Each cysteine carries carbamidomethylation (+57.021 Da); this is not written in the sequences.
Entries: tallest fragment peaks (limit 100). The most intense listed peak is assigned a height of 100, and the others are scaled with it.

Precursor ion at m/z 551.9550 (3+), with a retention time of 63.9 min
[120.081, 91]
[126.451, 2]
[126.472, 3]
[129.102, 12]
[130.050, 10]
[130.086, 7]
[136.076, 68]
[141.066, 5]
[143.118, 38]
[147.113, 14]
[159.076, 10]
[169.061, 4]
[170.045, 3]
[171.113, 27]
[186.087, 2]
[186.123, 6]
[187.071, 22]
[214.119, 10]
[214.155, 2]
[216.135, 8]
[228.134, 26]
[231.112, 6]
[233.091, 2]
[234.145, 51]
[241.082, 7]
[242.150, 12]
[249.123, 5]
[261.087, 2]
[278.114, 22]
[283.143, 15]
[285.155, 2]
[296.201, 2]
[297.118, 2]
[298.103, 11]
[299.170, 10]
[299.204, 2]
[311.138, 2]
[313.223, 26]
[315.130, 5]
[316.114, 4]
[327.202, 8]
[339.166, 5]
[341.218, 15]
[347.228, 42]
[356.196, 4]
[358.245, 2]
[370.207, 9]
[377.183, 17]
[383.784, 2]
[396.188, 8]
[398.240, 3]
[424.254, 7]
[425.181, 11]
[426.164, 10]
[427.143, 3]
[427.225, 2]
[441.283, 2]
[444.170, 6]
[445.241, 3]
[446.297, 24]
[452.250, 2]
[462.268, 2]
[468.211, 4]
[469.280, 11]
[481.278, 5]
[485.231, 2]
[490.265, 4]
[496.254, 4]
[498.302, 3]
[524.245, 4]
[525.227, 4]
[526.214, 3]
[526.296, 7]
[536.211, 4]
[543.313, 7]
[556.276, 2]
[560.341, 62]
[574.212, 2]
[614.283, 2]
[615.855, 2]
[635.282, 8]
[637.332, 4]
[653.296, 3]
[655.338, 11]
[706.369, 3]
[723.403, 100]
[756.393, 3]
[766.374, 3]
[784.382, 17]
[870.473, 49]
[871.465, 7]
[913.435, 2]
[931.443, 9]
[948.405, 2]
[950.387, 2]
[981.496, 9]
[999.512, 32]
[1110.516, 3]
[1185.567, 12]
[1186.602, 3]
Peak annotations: 147.11 -> y(1); 234.15 -> y(2); 347.23 -> y(3); 446.30 -> y(4); 560.34 -> y(5); 723.40 -> y(6); 870.47 -> y(7); 999.51 -> y(8); 1185.57 -> y(10); 171.11 -> b(2); 228.13 -> b(3); 341.22 -> b(4); 469.28 -> b(5); 526.30 -> b(6); 655.34 -> b(7); 784.38 -> b(8); 931.44 -> b(9); 129.10 -> y(1)-18; 130.09 -> y(1)-17; 216.14 -> y(2)-18; 543.31 -> y(5)-17; 706.37 -> y(6)-17; 427.23 -> y(7)-17^2; 981.50 -> y(8)-18; 452.25 -> b(5)-17; 637.33 -> b(7)-18; 766.37 -> b(8)-18; 913.44 -> b(9)-18; 143.12 -> a(2); 313.22 -> a(4); 441.28 -> a(5); 498.30 -> a(6); 756.39 -> a(8); 159.08 -> int. GE-28; 169.06 -> int. GE-18; 186.09 -> int. QG; 186.12 -> int. NV-28; 187.07 -> int. GE; 214.12 -> int. NV; 214.16 -> int. IQ-28; 242.15 -> int. IQ; 278.11 -> int. YN; 283.14 -> int. FY-28; 297.12 -> int. QGE-18; 298.10 -> int. GEE-18; 299.17 -> int. GIQ; 311.14 -> int. FY; 315.13 -> int. QGE; 316.11 -> int. GEE; 327.20 -> int. NVL; 370.21 -> int. AGIQ; 377.18 -> int. YNV; 425.18 -> int. FYN; 444.17 -> int. QGEE; 490.27 -> int. YNVL; 120.08 -> imm. F; 136.08 -> imm. Y
Top hit: VAGIQGEEFYNVLSK
Certainty: very high
PTMs: none | Formula: C75H116N18O24 | Bond coverage: 13 of 14 | Protein match: Flavodoxin-like domain-containing protein (SMACR_00501, A0A8S8ZX84) | Taxon: Sordaria macrospora | Neutral mass: 1652.843 Da | Residues whose order the peaks leave open: V1-A2

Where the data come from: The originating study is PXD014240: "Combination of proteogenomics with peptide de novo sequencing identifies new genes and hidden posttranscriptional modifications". Sample: Sordaria macrospora. The enzyme used for digestion was trypsin.